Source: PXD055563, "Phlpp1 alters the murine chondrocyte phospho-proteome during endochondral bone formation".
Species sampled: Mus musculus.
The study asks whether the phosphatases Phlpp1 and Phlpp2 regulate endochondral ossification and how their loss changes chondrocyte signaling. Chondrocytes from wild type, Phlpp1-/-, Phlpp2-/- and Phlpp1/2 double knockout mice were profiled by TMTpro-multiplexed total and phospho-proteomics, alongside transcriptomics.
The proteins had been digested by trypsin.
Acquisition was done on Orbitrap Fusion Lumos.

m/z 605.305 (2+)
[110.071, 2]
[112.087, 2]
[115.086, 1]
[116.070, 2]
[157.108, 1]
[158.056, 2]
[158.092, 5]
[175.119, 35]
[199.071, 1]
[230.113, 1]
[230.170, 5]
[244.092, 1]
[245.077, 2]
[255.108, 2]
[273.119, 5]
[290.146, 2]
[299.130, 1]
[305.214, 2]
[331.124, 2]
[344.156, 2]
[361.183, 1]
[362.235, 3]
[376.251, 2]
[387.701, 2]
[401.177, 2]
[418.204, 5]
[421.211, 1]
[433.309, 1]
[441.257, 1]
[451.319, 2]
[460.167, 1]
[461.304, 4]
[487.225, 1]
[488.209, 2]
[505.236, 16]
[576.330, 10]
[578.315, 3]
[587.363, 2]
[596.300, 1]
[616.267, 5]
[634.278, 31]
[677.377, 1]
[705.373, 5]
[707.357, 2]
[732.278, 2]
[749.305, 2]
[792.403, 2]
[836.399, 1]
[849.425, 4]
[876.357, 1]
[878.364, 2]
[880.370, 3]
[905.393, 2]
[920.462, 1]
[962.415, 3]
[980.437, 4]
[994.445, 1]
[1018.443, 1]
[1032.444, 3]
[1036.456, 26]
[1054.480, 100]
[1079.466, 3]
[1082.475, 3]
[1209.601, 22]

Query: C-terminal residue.
R (arginine).

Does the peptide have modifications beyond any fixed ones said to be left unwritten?
Yes. What should be reported: a TMTpro tag on the N-terminus.

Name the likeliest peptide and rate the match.
(+304.21)-GVDESGADR (confidence 99%)

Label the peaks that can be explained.
175.119: y1; 290.146: y2; 361.183: y3; 418.204: y4; 505.236: y5; 634.278: y6; 749.305: y7; 362.235: b1; 461.304: b2; 576.330: b3; 705.373: b4; 792.403: b5; 849.425: b6; 920.462: b7; 157.108: y1-H2O; 158.092: y1-NH3; 273.119: y2-NH3; 344.156: y3-NH3; 401.177: y4-NH3; 487.225: y5-H2O; 488.209: y5-NH3; 616.267: y6-H2O; 732.278: y7-NH3; 433.309: a2; 677.377: a4; 596.300: prec-H2O²⁺; 1209.601: prec; 244.092: int(GAD); 245.077: int(DE); 331.124: int(SGAD); 112.087: immonium R-NH3; 305.214: cleaved tag

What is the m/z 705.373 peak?
The ion b4 gives the peak at m/z 705.373; it corresponds to the first 4 residues (GVDE), charge 1+.

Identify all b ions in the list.
b1, b2, b3, b4, b5, b6 and b7.

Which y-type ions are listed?
y1, y2, y3, y4, y5, y6 and y7.

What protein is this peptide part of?
Heat shock 70 kDa protein 14 (Hspa14, Q99M31), residues 403 to 411.